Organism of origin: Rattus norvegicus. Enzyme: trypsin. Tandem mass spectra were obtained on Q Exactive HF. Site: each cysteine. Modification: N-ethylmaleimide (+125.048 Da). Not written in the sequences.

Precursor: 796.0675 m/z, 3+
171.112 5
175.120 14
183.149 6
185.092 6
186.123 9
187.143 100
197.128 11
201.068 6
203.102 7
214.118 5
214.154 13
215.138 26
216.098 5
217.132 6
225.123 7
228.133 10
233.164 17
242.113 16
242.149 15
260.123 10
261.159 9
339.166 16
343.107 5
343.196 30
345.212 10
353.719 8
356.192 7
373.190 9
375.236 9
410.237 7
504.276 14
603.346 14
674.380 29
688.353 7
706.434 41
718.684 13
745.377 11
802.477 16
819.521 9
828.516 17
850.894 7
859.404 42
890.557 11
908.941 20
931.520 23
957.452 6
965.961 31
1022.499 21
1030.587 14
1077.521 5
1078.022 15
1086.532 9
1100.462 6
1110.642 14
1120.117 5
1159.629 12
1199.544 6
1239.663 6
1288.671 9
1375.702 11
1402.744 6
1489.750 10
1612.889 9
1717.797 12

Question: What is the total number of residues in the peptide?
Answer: Number of residues: 20.

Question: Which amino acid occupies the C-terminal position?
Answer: The residue is arginine (R).

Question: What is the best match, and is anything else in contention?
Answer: TIQLNVCNSEEVEKAVETVR [very strong]

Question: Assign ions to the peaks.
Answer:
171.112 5 internal AV
175.120 14 y1
183.149 6 unknown
185.092 6 unknown
186.123 9 internal NV-CO
187.143 100 a2
197.128 11 b2-H2O
201.068 6 unknown
203.102 7 unknown
214.118 5 internal NV
214.154 13 internal IQ-CO
215.138 26 b2
216.098 5 unknown
217.132 6 unknown
225.123 7 unknown
228.133 10 internal LN
233.164 17 unknown
242.113 16 unknown
242.149 15 internal IQ
260.123 10 unknown
261.159 9 unknown
339.166 16 unknown
343.107 5 internal CN
343.196 30 b3
345.212 10 unknown
353.719 8 unknown
356.192 7 internal QLN
373.190 9 unknown
375.236 9 y3
410.237 7 unknown
504.276 14 y4
603.346 14 y5
674.380 29 y6
688.353 7 y12++
706.434 41 unknown
718.684 13 unknown
745.377 11 y13++
802.477 16 y7
819.521 9 unknown
828.516 17 unknown
850.894 7 y14-NH3++
859.404 42 y14++
890.557 11 unknown
908.941 20 y15++
931.520 23 y8
957.452 6 y16-NH3++
965.961 31 y16++
1022.499 21 y17++
1030.587 14 y9
1077.521 5 y18-H2O++
1078.022 15 y18-NH3++
1086.532 9 y18++
1100.462 6 unknown
1110.642 14 unknown
1120.117 5 unknown
1159.629 12 y10
1199.544 6 unknown
1239.663 6 unknown
1288.671 9 y11
1375.702 11 y12
1402.744 6 unknown
1489.750 10 y13
1612.889 9 unknown
1717.797 12 y14

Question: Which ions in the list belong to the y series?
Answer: y1, y3, y4, y5, y6, y7, y8, y9, y10, y11, y12, y13, y14, y15, y16, y17 and y18.

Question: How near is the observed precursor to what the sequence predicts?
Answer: m/z calculated: 796.0688. Resulting error: -1.6 ppm.